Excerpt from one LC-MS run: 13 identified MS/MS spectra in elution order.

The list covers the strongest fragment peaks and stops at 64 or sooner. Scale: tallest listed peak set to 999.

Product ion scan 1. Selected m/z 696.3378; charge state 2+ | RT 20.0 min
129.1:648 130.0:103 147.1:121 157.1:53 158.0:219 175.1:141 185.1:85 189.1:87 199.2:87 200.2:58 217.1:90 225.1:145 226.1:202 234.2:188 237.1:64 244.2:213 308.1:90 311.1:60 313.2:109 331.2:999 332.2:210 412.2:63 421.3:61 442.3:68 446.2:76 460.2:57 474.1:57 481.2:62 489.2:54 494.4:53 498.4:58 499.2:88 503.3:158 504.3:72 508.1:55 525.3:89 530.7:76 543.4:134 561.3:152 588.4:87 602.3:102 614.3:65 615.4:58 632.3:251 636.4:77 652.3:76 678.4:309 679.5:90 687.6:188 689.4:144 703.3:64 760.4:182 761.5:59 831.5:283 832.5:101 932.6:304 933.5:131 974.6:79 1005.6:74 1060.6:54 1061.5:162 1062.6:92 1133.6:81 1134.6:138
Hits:
- DTDKTAASVGDPSK - 99%
Modifications: none | Explained intensity: 61% | From protein: Kinetoplast polyadenylation/uridylation factor 2 (Tb11.01.5980, Q381Z9) | Location: 33-46 | Organism: Trypanosoma brucei
Peak labels: y1-H2O at 129.1, y1 at 147.1, a2 at 189.1, b2-H2O at 199.2, b2 at 217.1, y2 at 234.2, y3-H2O at 313.2, y3 at 331.2, b4-H2O at 442.3, y4 at 446.2, b4 at 460.2, y5 at 503.3, y5 iso1 at 504.3, b5-H2O at 543.4, b5 at 561.3, y12²⁺ at 588.4, y6 at 602.3, b6-H2O at 614.3, b6 at 632.3, prec-H2O²⁺ at 687.6, y7 at 689.4, b7 at 703.3, y8 at 760.4, y8 iso1 at 761.5, y9 at 831.5, y9 iso1 at 832.5, y10 at 932.6, y10 iso1 at 933.5, y11 at 1060.6, b11 at 1061.5, b11 iso1 at 1062.6

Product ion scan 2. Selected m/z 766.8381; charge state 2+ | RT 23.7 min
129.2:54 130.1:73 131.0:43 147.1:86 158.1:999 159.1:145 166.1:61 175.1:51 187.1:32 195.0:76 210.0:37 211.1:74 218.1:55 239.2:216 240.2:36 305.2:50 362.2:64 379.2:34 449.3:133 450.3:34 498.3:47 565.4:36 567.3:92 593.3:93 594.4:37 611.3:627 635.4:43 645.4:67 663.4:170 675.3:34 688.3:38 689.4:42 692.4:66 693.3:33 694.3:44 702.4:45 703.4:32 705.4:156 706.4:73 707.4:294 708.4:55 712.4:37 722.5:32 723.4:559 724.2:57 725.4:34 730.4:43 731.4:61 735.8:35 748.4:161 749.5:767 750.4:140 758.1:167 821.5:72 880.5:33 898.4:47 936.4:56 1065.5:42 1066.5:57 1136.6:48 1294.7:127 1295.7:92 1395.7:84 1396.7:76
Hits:
- HTGTAEDEGWSGSAK - 99%
Modifications: none | Explained intensity: 27% | From protein: Uncharacterized protein (Tb10.70.6640, Q38C99) | Location: 41-55 | Organism: Trypanosoma brucei
Peak labels: y1-H2O at 129.2, y1-NH3 at 130.1, y1 at 147.1, a2 at 211.1, y2 at 218.1, b2 at 239.2, y3 at 305.2, y4 at 362.2, b4-H2O at 379.2, y5 at 449.3, y6 at 635.4, y7-NH3 at 675.3, y7 at 692.4, y7 iso1 at 693.3, b7-H2O at 694.3, b7 at 712.4, prec-H2O²⁺ at 758.1, y8 at 821.5, b9-H2O at 880.5, b9 at 898.4, y9 at 936.4, y10 at 1065.5, b10-H2O at 1066.5, y11 at 1136.6, y13 at 1294.7, y13 iso1 at 1295.7, y14 at 1395.7, y14 iso1 at 1396.7

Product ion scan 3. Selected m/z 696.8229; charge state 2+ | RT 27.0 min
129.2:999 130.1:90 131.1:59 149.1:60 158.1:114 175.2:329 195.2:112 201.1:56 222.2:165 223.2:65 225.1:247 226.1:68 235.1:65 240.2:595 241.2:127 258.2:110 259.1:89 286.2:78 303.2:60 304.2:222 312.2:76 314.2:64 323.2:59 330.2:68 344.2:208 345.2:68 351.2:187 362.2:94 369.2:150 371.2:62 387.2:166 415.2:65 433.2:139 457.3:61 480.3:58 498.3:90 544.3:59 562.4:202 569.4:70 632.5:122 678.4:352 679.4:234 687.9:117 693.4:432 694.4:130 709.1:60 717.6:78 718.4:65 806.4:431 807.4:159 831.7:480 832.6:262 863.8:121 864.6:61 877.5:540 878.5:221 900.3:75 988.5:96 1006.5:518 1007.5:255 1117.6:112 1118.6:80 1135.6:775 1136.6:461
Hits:
- EKEEALMEEER - 99%
Modifications: none | Explained intensity: 57% | From protein: Uncharacterized protein (Tb10.26.0630, Q389K6) | Location: 840-850 | Organism: Trypanosoma brucei
Peak labels: y1-NH3 at 158.1, y1 at 175.2, b2-H2O at 240.2, b2 at 258.2, y2-H2O at 286.2, y2 at 304.2, b3-H2O at 369.2, b3 at 387.2, y3-H2O at 415.2, y3 at 433.2, b4-H2O at 498.3, y4-H2O at 544.3, y4 at 562.4, b5-H2O at 569.4, y10²⁺ at 632.5, prec-H2O²⁺ at 687.9, y5 at 693.4, y5 iso1 at 694.4, y6 at 806.4, y6 iso1 at 807.4, y7 at 877.5, y7 iso1 at 878.5, y8-H2O at 988.5, y8 at 1006.5, y8 iso1 at 1007.5, y9-H2O at 1117.6, y9 at 1135.6, y9 iso1 at 1136.6

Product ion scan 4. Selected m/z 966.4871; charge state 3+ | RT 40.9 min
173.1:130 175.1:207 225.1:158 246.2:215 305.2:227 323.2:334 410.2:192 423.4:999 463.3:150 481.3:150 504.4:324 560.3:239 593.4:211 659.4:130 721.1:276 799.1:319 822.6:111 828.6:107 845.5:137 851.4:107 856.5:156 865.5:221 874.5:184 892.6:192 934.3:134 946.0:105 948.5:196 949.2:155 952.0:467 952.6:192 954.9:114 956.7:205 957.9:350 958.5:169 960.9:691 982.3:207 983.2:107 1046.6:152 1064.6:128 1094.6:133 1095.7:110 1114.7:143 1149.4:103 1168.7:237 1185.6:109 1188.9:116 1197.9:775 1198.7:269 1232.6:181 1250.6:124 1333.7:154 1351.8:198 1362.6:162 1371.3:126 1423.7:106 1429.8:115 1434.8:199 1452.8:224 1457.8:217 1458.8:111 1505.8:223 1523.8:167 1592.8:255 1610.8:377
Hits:
- SIFRPPTVSEGAGGTPSAPAGDANTPMRR - 90%
Modifications: none | Explained intensity: 36% | From protein: Uncharacterized protein (Tb09.211.3000, Q38DK6) | Location: 305-333 | Organism: Trypanosoma brucei
Peak labels: a2 at 173.1, y1 at 175.1, y7²⁺ at 423.4, b4 at 504.4, y11²⁺ at 593.4, y14²⁺ at 721.1, y25³⁺ at 799.1, y17²⁺ at 828.6, y7 at 845.5, y19²⁺ at 892.6, b10 at 1114.7, y24²⁺ at 1149.4, y11-NH3 at 1168.7, y11 at 1185.6, y25²⁺ at 1197.9, b28²⁺ at 1362.6, y14-NH3 at 1423.7, b15 at 1457.8, b15 iso1 at 1458.8, y15-H2O at 1523.8

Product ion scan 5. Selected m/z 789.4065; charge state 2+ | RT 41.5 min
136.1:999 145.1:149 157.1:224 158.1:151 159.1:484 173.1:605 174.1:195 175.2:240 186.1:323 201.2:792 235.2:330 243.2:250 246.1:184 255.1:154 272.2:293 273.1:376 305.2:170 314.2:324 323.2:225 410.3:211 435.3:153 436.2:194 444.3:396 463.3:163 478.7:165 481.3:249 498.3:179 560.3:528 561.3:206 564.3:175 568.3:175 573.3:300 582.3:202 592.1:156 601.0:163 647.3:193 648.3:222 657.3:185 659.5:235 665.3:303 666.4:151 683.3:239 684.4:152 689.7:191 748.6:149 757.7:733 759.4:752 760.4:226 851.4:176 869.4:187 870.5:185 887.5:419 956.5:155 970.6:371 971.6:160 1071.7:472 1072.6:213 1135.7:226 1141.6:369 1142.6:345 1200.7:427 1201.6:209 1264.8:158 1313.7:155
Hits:
- SLLETM(ox)KWEATPR - 99%
Modifications: oxidation on M6 | Explained intensity: 34% | From protein: Cytochrome c oxidase subunit V, putative (Tb09.160.1820, Q38FK9) | Location: 144-156 | Organism: Trypanosoma brucei
Peak labels: y1-H2O at 157.1, imm(W) at 159.1, a2 at 173.1, y1 at 175.2, b2 at 201.2, y2-NH3 at 255.1, y2 at 272.2, b3 at 314.2, b7²⁺ at 410.3, y4 at 444.3, y9²⁺ or b9²⁺ at 568.3, y5 at 573.3, y11²⁺ at 689.7, y6 at 759.4, y6 iso1 at 760.4, y7-H2O at 869.4, y7 at 887.5, y9 at 1135.7

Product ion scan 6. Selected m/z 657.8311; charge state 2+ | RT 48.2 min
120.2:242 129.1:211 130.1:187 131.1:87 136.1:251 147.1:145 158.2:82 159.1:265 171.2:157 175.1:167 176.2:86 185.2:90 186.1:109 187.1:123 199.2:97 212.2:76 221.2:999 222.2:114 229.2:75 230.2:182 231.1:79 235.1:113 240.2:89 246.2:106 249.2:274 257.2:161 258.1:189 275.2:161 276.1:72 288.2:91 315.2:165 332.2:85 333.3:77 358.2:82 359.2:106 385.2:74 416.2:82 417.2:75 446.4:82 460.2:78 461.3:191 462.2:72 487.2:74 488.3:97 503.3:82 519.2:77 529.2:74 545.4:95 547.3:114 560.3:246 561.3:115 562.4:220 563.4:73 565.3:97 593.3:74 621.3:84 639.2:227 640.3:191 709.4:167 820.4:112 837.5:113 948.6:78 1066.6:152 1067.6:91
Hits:
- TFTQQFTWQK - 99%
Modifications: none | Explained intensity: 45% | From protein: Uncharacterized protein (Tb11.02.0800, Q386I2) | Location: 1309-1318 | Organism: Trypanosoma brucei
Peak labels: imm(F) at 120.2, y1-H2O at 129.1, y1 at 147.1, imm(W) at 159.1, a2 at 221.2, b2 at 249.2, y2-H2O at 257.2, y2-NH3 at 258.1, y2 at 275.2, b3-H2O at 332.2, b4-H2O at 460.2, y3 or b4-NH3 at 461.3, y4 at 562.4, y4 iso1 at 563.4, y5 at 709.4, y6-NH3 at 820.4, y6 at 837.5, y7-NH3 at 948.6, y8 at 1066.6, y8 iso1 at 1067.6

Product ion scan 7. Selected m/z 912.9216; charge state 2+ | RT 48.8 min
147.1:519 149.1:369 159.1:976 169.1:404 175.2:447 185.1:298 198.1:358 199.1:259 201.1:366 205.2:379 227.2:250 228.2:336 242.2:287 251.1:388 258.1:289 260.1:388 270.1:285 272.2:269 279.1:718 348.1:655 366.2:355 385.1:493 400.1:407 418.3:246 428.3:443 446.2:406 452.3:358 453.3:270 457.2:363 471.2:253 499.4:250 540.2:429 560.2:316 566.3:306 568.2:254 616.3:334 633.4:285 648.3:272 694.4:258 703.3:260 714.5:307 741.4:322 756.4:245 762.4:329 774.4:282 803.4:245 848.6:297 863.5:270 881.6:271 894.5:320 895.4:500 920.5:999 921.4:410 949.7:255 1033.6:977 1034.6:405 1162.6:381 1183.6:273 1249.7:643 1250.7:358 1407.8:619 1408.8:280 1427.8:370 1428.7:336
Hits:
- GTGSDGTSELGTNSDWLK - 99%
Modifications: none | Explained intensity: 39% | From protein: Uncharacterized protein (Tb07.27E10.570, Q57ZG1) | Location: 427-444 | Organism: Trypanosoma brucei
Peak labels: y1 at 147.1, b3-H2O at 198.1, y2-H2O at 242.2, y2 at 260.1, b5-H2O at 400.1, b5 at 418.3, y3-H2O at 428.3, y3 at 446.2, b6-H2O at 457.2, y5 at 648.3, y6 at 762.4, b9-H2O at 774.4, y7 at 863.5, y8 at 920.5, y8 iso1 at 921.4, y9 at 1033.6, y9 iso1 at 1034.6, y10 at 1162.6, y11 at 1249.7, y11 iso1 at 1250.7, y13 at 1407.8, y13 iso1 at 1408.8

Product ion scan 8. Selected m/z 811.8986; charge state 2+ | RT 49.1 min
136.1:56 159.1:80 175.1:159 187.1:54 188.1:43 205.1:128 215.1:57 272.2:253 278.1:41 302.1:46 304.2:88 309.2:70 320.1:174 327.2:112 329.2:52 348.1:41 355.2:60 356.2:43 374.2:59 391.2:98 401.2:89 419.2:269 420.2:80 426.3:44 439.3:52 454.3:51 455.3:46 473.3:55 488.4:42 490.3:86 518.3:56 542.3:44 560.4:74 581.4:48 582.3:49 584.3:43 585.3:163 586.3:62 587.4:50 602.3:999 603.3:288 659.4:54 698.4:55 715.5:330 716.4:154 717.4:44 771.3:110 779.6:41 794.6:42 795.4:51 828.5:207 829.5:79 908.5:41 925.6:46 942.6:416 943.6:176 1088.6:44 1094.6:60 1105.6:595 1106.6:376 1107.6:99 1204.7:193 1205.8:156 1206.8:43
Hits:
- VDGM(ox)VYNLLPNSER - 99%
Modifications: oxidation on M4 | Explained intensity: 75% | From protein: Uncharacterized protein (30M24.380, Q586P5) | Location: 779-792 | Organism: Trypanosoma brucei
Peak labels: imm(Y) at 136.1, y1 at 175.1, a2 at 187.1, b2 at 215.1, b3 at 272.2, y2 at 304.2, y3-NH3 at 374.2, y3 or a4 at 391.2, b4-H2O at 401.2, b4 at 419.2, b4 iso1 at 420.2, a5 at 490.3, b5 at 518.3, y5-H2O at 584.3, y5-NH3 at 585.3, y5-NH3 iso1 at 586.3, y5 at 602.3, y5 iso1 at 603.3, y6-NH3 at 698.4, y6 at 715.5, y6 iso1 at 716.4, b7 at 795.4, y7 at 828.5, y7 iso1 at 829.5, b8 at 908.5, y8-NH3 at 925.6, y8 at 942.6, y8 iso1 at 943.6, y9-NH3 at 1088.6, y9 at 1105.6, y9 iso1 at 1106.6, y10 at 1204.7, y10 iso1 at 1205.8

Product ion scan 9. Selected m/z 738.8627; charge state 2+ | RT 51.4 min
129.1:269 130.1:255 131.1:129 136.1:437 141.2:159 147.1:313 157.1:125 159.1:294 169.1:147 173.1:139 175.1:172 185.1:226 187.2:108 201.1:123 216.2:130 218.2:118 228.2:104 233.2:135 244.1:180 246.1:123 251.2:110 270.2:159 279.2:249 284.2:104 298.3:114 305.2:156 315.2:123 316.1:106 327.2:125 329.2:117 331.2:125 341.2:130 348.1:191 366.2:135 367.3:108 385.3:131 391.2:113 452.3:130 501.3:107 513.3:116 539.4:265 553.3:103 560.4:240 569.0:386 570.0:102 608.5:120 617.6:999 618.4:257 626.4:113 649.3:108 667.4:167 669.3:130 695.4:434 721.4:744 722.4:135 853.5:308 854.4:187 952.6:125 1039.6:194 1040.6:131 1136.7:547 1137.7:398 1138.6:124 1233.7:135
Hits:
- GDAPPSVWQSFSAK - 99%
Modifications: none | Explained intensity: 45%
Peak labels: y1-H2O at 129.1, y1 at 147.1, imm(W) at 159.1, b2 at 173.1, a3 at 216.2, y2 at 218.2, b3 at 244.1, y3 at 305.2, b4 at 341.2, y4 at 452.3, y5 at 539.4, y10²⁺ at 569.0, y11²⁺ at 617.6, y6 at 667.4, y7 at 853.5, y7 iso1 at 854.4, y8 at 952.6, y9 at 1039.6, y9 iso1 at 1040.6, y10 at 1136.7, y10 iso1 at 1137.7, y11 at 1233.7

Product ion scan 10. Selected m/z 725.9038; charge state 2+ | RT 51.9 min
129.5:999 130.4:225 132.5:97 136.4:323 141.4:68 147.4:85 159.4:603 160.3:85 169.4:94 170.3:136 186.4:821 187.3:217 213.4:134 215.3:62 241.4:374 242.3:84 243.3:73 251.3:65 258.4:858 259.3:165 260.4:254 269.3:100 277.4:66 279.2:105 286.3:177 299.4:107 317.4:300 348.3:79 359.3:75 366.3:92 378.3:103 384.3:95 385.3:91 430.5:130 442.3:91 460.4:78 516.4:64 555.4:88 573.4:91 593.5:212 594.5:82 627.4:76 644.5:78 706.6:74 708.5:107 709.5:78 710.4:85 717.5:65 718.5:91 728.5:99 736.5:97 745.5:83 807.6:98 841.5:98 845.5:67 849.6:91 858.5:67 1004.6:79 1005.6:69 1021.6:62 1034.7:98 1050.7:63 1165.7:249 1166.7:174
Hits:
- WVDDKTIYLGKL - 99%
Modifications: none | Explained intensity: 39% | From protein: Reiske iron-sulfur protein, mitochondrial (Tb09.211.4700, Q38D40) | Location: 286-297 | Organism: Trypanosoma brucei
Peak labels: imm(Y) at 136.4, a2 at 258.4, y2 at 260.4, b2-NH3 at 269.3, b2 at 286.3, y3-H2O at 299.4, y3 at 317.4, b3-NH3 at 384.3, y4 at 430.5, b4 at 516.4, y5 at 593.5, y5 iso1 at 594.5, b5-NH3 at 627.4, b5 at 644.5, y6 at 706.6, b6-NH3 at 728.5, b6 at 745.5, y7 at 807.6, b7-NH3 at 841.5, b7 at 858.5, b8-NH3 at 1004.6, b8 at 1021.6, y9 at 1050.7, y10 at 1165.7, y10 iso1 at 1166.7

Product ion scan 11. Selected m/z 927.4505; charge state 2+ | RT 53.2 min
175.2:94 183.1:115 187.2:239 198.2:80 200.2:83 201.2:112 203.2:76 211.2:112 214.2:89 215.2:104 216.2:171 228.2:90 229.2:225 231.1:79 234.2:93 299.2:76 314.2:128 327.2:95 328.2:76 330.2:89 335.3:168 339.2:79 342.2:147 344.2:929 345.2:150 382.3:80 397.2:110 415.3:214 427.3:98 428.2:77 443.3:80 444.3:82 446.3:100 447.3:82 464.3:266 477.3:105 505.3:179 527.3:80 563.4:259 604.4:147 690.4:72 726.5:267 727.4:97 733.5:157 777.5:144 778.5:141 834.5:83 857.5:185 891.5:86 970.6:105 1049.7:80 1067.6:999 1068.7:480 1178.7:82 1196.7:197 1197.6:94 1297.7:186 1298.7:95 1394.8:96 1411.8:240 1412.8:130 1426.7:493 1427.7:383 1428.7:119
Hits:
- LDDVNTEPLMYVETSK - 99%
Modifications: none | Explained intensity: 57% | From protein: Uncharacterized protein (Tb11.39.0010, Q386X1) | Location: 47-62 | Organism: Trypanosoma brucei
Peak labels: a2 at 201.2, b2-H2O at 211.2, y2-H2O at 216.2, b2 at 229.2, y2 at 234.2, y3 at 335.3, b3 at 344.2, a4 at 415.3, b4 at 443.3, y4-H2O at 446.3, y4 at 464.3, y5 at 563.4, y6 at 726.5, y6 iso1 at 727.4, y7 at 857.5, y8 at 970.6, y9-H2O at 1049.7, y9 at 1067.6, y9 iso1 at 1068.7, y10-H2O at 1178.7, y10 at 1196.7, y10 iso1 at 1197.6, y11 at 1297.7, y11 iso1 at 1298.7, y12-NH3 at 1394.8, y12 at 1411.8, y12 iso1 at 1412.8

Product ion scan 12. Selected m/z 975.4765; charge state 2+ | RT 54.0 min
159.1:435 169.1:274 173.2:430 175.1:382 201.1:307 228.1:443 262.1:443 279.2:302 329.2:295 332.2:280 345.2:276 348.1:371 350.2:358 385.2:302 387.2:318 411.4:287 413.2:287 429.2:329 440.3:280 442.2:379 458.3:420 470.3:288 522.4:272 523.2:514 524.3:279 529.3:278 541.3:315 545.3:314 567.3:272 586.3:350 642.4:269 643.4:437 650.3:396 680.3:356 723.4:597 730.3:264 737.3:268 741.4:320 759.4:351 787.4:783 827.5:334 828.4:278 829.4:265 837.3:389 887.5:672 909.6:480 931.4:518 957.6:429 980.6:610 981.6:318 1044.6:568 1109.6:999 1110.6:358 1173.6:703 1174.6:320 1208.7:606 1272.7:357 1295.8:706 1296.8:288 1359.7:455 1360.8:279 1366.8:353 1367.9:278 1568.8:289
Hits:
- GIFSDASVEASVHQLM(ox)SR - 98%
Modifications: oxidation on M16 | Explained intensity: 24% | From protein: NAD-specific glutamate dehydrogenase (Tb09.160.4310, Q38EX6) | Location: 42-59 | Organism: Trypanosoma brucei
Peak labels: y1 at 175.1, y2 at 262.1, b4-H2O at 387.2, y4 at 522.4, y5 at 650.3, y12²⁺ at 680.3, b8-H2O at 759.4, y6 at 787.4, y9 at 1044.6, y10 at 1173.6, y10 iso1 at 1174.6, y11 at 1272.7, y12 at 1359.7, y12 iso1 at 1360.8

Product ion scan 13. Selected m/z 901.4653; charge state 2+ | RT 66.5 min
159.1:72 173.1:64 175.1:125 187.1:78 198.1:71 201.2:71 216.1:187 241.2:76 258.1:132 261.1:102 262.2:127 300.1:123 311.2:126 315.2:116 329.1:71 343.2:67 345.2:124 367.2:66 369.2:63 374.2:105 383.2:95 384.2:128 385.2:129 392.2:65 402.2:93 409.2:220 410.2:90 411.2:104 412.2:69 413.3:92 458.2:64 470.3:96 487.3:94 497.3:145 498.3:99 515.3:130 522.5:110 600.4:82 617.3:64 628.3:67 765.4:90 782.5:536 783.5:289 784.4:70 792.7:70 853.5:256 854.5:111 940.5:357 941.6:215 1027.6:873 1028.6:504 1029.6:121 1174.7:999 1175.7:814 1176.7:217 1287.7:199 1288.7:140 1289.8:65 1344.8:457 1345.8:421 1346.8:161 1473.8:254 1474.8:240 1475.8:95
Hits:
- ISQEGLFSSAPYIFSR - 99%
Modifications: none | Explained intensity: 73% | From protein: Uncharacterized protein (Tb03.25B21.30, Q57XK5) | Location: 897-912 | Organism: Trypanosoma brucei
Peak labels: a2 at 173.1, y1 at 175.1, b2 at 201.2, y2 at 262.2, b3-H2O at 311.2, b3 at 329.1, y3-NH3 at 392.2, y3 at 409.2, b4 at 458.2, a5 at 487.3, b5-H2O at 497.3, b5 at 515.3, y4 at 522.5, a6 at 600.4, b6 at 628.3, y6-NH3 at 765.4, y6 at 782.5, y6 iso1 at 783.5, y14-H2O²⁺ at 792.7, y7 at 853.5, y7 iso1 at 854.5, y8 at 940.5, y8 iso1 at 941.6, y9 at 1027.6, y9 iso1 at 1028.6, y10 at 1174.7, y10 iso1 at 1175.7, y11 at 1287.7, y11 iso1 at 1288.7, y12 at 1344.8, y12 iso1 at 1345.8, y13 at 1473.8, y13 iso1 at 1474.8

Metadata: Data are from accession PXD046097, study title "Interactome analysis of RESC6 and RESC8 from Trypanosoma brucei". Sample organism: Trypanosoma brucei. The study asks how the organizer protein RESC14 shapes protein interactions within the RNA editing substrate binding complex in Trypanosoma brucei mitochondria. RESC6 and RESC8 were TurboID-tagged in a RESC14 RNAi background, biotinylated mitochondrial proteins were pulled down with streptavidin, and the parental 29-13 cells served as the negative control. Recorded for this sample: strain: procyclic form 29-13; material: mitochondrial extract; extract: streptavidin pulldown of biotinylated proteins; genotype: RESC8-TurboID, RESC14 RNAi. Digest: trypsin. The instrument was Orbitrap Fusion Lumos, and the fragmentation method was HCD. Fragments were measured at unit resolution, so match them within 0.5 m/z.